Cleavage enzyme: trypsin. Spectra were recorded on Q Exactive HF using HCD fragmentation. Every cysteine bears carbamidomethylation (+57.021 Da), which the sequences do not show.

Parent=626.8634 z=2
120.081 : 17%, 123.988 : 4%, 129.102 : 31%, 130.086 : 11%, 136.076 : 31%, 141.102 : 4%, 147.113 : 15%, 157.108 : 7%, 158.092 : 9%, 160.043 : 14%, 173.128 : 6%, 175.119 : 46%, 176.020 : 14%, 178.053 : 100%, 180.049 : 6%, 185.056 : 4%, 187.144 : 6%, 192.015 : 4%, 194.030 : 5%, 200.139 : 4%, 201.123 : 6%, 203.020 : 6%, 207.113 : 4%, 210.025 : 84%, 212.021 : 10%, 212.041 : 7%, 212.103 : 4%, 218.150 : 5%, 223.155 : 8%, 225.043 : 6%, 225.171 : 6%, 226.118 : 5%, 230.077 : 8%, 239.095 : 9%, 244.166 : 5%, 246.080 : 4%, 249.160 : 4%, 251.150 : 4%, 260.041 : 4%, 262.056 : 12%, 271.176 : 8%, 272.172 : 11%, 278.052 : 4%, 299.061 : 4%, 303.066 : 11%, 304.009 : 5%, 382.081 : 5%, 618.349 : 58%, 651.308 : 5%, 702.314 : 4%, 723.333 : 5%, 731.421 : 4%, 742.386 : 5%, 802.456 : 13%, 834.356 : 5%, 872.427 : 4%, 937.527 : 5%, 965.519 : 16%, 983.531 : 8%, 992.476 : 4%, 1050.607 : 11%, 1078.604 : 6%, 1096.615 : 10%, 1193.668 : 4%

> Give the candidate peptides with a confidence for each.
{"RIQLYGAYLR": "very strong, 99%"}

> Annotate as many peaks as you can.
precursor-NH3 2+ 618.349, y(1) 175.119, Imm-Y 136.076, b(8) 965.519, b(7) 802.456, a(9) 1050.607, y(9) 1096.615, y(1)-NH3 158.092, y(8) 983.531, y(2)-NH3 271.176, y(1)-H2O 157.108, b(9) 1078.604, a(8) 937.527, y(6) 742.386, b(6) 731.421

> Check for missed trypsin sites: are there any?
1 found, after R1.

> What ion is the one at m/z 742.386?
m/z 742.386 is identified as y(6), representing the last 6 residues (YGAYLR), charge 1+.